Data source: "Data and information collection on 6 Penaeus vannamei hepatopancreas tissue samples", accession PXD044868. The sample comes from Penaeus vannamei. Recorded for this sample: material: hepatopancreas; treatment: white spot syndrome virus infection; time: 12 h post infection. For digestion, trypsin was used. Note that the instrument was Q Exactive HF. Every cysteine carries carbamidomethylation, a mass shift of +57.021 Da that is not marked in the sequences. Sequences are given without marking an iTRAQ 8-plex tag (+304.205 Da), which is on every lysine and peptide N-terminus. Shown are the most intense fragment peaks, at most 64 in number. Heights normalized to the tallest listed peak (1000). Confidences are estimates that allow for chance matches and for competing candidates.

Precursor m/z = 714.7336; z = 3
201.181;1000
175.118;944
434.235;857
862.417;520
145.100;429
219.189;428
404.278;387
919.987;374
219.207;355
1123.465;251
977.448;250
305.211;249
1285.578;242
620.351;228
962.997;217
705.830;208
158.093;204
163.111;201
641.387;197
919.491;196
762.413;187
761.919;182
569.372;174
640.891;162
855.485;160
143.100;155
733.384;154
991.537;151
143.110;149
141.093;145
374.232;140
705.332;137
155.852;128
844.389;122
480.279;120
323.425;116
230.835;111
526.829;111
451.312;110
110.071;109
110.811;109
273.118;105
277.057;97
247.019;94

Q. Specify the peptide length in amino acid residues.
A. Its length is 14 residues.

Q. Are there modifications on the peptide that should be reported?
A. Yes. To be listed: deamidation on N6.

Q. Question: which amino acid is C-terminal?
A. R, that is, arginine.

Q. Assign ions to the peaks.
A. 175.12 y1, 434.24 y4, 733.38 y7, 862.42 y8, 977.45 y9, 761.92 y11 2+, 404.28 b1, 620.35 b3, 526.83 b4 2+, 640.89 b6 2+, 158.09 y1-NH3, 305.21 intact tag

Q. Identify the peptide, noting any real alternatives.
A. VTDKIN(+0.98)ELADSATR [firm, 99%]

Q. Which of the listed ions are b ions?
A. b1, b3, b4 and b6.

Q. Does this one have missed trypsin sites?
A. 1: after K4.

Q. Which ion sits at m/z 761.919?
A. m/z 761.919 = y11 2+; the last 11 residues (KINELADSATR), charge 2+.